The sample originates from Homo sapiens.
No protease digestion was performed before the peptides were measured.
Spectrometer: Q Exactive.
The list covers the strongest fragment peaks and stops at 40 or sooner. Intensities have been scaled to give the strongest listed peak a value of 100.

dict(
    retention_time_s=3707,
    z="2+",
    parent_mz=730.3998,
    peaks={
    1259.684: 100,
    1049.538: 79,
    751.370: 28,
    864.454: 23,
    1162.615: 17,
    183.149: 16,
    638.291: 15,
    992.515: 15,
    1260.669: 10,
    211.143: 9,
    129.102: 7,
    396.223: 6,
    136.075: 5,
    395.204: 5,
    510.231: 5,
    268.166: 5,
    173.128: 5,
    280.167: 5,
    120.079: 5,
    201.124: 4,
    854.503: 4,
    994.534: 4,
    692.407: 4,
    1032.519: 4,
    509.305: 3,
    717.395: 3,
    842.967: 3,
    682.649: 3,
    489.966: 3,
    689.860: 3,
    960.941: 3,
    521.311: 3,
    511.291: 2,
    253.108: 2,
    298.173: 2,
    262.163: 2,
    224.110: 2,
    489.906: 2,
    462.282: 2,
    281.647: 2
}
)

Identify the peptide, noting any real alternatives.
LSPLGQLLQDRYG (confidence 99%)

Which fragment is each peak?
{"y3+": 395.20, "y4+": 510.23, "y5+": 638.29, "y6+": 751.37, "y7+": 864.45, "y8+": 992.52, "y9+": 1049.54, "y10+": 1162.62, "y11+": 1259.68, "b2+": 201.12, "b3+": 298.17, "y9-NH3+": 1032.52, "b3-H2O+": 280.17, "b7-NH3+": 692.41, "a2+": 173.13, "internal PL-CO": 183.15, "internal PL": 211.14, "internal PLG": 268.17, "internal PLGQ": 396.22, "internal PLGQL": 509.31, "Y immonium": 136.08}

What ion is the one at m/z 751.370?
The annotation at m/z 751.370 is y6+, which stands for the last 6 residues (LQDRYG), charge 1+.

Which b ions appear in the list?
b2 and b3.

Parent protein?
Monocarboxylate transporter 4 (SLC16A3, O15427), residues 163 to 175.